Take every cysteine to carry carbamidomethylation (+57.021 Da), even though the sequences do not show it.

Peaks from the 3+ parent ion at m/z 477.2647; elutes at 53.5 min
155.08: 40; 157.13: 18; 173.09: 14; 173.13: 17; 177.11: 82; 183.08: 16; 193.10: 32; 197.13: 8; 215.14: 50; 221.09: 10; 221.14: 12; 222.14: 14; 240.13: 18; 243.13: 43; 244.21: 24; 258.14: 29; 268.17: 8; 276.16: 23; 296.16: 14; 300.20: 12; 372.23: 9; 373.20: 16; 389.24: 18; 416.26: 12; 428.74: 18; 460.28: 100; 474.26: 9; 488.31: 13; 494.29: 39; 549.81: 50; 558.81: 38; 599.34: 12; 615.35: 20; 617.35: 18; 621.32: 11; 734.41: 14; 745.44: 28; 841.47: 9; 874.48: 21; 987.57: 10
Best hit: EALELEKEVIEK (99%)
Formula: C63H108N14O23; Theoretical neutral mass: 1428.7712 Da; Precursor error: +0.8 ppm; Explained intensity: 50%; Bonds covered: 9 of 11; Source protein: Purine nucleoside phosphorylase, putative (EHI_048740, C4M2Y7); Position in protein: 158-169; Organism: Entamoeba histolytica; Measured neutral mass: 1428.772 Da
Matched peaks:
155.08: 40 "unassigned"; 157.13: 18 "unassigned"; 173.09: 14 "a2"; 173.13: 17 "unassigned"; 177.11: 82 "unassigned"; 183.08: 16 "b2-H2O"; 193.10: 32 "unassigned"; 197.13: 8 "unassigned"; 215.14: 50 "internal-LE-CO"; 221.09: 10 "unassigned"; 221.14: 12 "unassigned"; 222.14: 14 "unassigned"; 240.13: 18 "unassigned"; 243.13: 43 "internal-LE"; 244.21: 24 "unassigned"; 258.14: 29 "y2-H2O"; 268.17: 8 "unassigned"; 276.16: 23 "y2"; 296.16: 14 "b3-H2O"; 300.20: 12 "unassigned"; 372.23: 9 "unassigned"; 373.20: 16 "unassigned"; 389.24: 18 "y3"; 416.26: 12 "unassigned"; 428.74: 18 "y7-H2O 2+"; 460.28: 100 "unassigned"; 474.26: 9 "unassigned"; 488.31: 13 "y4"; 494.29: 39 "y8 2+"; 549.81: 50 "y9-H2O 2+"; 558.81: 38 "y9 2+"; 599.34: 12 "y5-H2O"; 615.35: 20 "y10 2+"; 617.35: 18 "y5"; 621.32: 11 "unassigned"; 734.41: 14 "unassigned"; 745.44: 28 "y6"; 841.47: 9 "unassigned"; 874.48: 21 "y7"; 987.57: 10 "y8"

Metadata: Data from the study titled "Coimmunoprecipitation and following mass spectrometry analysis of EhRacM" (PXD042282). Sample from Entamoeba histolytica HM-1:IMSS. Conditions of this sample: strain: HM-1:IMSS; material: trophozoites; genotype: HA-EhRacM overexpression; treatment: DSP crosslinking; medium: BIS medium; extract: anti-HA co-immunoprecipitation eluate. Proteolysis was carried out with trypsin. Acquisition was done on Orbitrap Fusion Lumos.